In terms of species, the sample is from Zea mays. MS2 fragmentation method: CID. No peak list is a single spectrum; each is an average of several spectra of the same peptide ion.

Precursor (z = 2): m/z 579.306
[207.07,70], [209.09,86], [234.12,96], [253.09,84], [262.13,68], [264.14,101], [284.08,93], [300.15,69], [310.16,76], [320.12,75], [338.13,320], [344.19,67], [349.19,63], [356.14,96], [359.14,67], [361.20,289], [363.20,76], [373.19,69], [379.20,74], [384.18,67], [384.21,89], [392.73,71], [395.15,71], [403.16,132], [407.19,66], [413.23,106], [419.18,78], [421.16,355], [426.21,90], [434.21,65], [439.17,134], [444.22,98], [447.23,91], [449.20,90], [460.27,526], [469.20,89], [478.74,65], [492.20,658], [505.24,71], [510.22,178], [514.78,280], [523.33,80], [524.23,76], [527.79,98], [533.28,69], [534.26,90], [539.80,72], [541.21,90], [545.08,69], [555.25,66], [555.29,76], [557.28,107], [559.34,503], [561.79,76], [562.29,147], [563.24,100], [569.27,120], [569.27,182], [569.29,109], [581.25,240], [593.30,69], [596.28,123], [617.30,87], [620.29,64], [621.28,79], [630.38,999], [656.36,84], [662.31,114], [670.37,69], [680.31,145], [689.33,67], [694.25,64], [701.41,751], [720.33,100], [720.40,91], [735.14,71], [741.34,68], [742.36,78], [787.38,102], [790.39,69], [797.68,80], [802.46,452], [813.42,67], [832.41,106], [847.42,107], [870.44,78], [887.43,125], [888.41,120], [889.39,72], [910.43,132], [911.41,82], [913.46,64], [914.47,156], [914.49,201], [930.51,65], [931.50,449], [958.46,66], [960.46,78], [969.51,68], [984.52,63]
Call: EPETAAVVVDK
Match probability: 0.99
Modified residues: none | Share of listed intensity explained: 44%
Assigned peaks: 262.13 y2 +DK; 361.20 y3 +V; 460.27 y4 +V; 559.34 y5 +V; 630.38 y6 +A; 701.41 y7 +A; 802.46 y8 +T; 931.50 y9 +E; 514.78 y10(2+) +P; 356.14 b3 +EPE; 344.19 y3-17; 392.73 y8-18(2+); 914.49 y9-17; 209.09 b2-18; 338.13 b3-18; 439.17 b4-18; 510.22 b5-18; 581.25 b6-18; 680.31 b7-18; 413.23 int(VVVD); 569.29 int(PETAAV)